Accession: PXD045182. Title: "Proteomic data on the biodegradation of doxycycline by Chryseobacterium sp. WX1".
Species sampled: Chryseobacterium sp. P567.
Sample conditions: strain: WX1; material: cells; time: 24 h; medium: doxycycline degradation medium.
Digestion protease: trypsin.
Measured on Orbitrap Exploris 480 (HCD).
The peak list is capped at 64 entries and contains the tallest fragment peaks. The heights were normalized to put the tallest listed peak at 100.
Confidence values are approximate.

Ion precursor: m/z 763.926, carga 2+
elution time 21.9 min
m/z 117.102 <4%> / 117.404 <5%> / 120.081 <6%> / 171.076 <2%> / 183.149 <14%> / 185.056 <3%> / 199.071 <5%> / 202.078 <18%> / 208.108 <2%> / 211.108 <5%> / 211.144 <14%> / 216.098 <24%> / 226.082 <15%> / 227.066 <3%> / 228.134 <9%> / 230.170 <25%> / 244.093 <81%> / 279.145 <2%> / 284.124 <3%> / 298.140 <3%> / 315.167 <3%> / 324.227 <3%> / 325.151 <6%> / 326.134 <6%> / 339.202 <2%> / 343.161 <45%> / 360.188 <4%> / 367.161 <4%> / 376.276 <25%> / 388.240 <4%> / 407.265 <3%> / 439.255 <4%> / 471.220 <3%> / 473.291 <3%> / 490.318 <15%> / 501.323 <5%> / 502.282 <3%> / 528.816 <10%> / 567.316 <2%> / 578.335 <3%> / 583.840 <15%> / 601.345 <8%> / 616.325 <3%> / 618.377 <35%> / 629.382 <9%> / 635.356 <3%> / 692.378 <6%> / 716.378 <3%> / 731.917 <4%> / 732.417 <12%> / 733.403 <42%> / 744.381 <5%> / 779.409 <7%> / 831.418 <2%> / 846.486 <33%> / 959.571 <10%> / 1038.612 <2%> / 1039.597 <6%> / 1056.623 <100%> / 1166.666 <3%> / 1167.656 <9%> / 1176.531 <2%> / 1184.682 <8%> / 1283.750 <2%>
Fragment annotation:
376.276,y1
490.318,y2
618.377,y3
733.403,y4
846.486,y5
959.571,y6
1056.623,y7
528.816,y7^2
1184.682,y8
1283.750,y9
244.093,b2
343.161,b3
471.220,b4
473.291,y2-17
601.345,y3-17
716.378,y4-17
1038.612,y7-18
1039.597,y7-17
1166.666,y8-18
1167.656,y8-17
583.840,y8-18^2
226.082,b2-18
227.066,b2-17
325.151,b3-18
326.134,b3-17
216.098,a2
315.167,a3
183.149,internal-PI-28
211.144,internal-PI
228.134,internal-VQ
324.227,internal-PII
339.202,internal-QPI
439.255,internal-PIID
567.316,internal-PIIDQ
230.170,whole tag
Assignment: NEVQPIIDQNK(+229.16)
Probability correct: 0.45
Close rivals: NEVQPILDQNK(+229.16) - 0.45
These differ only by I and L, which have the same mass.